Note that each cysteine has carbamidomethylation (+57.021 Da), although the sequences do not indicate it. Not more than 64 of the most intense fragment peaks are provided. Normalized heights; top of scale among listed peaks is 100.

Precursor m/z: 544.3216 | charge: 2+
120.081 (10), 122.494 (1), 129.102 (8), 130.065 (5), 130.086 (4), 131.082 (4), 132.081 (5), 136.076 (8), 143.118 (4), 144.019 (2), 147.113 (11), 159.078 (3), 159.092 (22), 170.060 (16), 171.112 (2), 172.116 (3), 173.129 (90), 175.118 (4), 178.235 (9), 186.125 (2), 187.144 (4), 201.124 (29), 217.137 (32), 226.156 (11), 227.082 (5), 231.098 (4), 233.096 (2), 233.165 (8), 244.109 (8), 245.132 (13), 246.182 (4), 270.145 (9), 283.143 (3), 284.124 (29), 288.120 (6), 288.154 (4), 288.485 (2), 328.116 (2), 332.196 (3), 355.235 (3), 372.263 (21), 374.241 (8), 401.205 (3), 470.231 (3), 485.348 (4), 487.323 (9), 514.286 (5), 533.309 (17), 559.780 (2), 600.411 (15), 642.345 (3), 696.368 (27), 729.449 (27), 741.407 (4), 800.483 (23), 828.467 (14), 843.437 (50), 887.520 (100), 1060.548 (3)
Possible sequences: {"SLSAELLQVK": 0.99}
PTMs: none | Bond coverage: 8 of 9 | Protein match: Centromere-associated protein E-like isoform X1 (LOC113507252, A0A7E5X0I2) | Organism: Trichoplusia ni | Observed mass: 1086.629 Da | Order not shown by the fragments: S1-L2
Ion assignments:
y1-H2O: 129.102
y1-NH3: 130.086
SA-CO internal: 131.082
y1: 147.113
SA internal: 159.078
a2: 173.129
b2: 201.124
y2: 246.182
b3-H2O: 270.145
SAE internal: 288.120
b3: 288.154
LLQ internal: 355.235
y3: 374.241
LSAE internal: 401.205
y4: 487.323
y5: 600.411
y6: 729.449
y7: 800.483
y8: 887.520

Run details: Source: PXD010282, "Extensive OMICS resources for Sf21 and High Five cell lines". Species in the dataset: Spodoptera frugiperda and Trichoplusia ni. Sample details: strain: High Five; material: cells; extract: tryptic peptides, high pH reversed-phase prefractionated; method: MaxQuant Andromeda peak list, HCD FTMS. The sample was digested using trypsin. Charge deconvolution was applied to those fragments whose charge was readable.